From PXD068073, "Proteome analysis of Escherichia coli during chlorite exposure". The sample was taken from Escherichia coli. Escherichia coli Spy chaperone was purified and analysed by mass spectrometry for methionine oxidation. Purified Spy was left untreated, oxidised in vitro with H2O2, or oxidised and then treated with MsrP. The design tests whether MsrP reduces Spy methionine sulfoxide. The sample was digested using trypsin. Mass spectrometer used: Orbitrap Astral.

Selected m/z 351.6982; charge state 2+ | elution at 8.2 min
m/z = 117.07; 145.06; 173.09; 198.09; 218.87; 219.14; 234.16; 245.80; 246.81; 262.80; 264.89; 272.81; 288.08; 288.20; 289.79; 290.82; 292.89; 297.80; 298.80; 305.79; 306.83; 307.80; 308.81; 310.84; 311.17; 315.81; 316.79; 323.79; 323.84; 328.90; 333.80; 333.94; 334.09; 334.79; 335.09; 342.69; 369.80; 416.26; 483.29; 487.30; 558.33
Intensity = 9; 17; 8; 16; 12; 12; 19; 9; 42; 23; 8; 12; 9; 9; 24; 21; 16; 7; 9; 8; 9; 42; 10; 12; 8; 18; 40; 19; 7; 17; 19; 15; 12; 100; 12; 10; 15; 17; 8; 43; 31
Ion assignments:
288.20	y2 +IR
416.26	y3 +Q
487.30	y4 +A
558.33	y5 +A
145.06	b2 +GS
198.09	b3-H2O
117.07	a2
342.69	precursor-H2O^2
Likeliest peptide: GSAAQIR (0.98)
Formula: C28H51N11O10 | Calculated mass: 701.3820 Da | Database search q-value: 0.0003 | Protein match: DNA-directed RNA polymerase subunit beta' (rpoC, P0A8T8)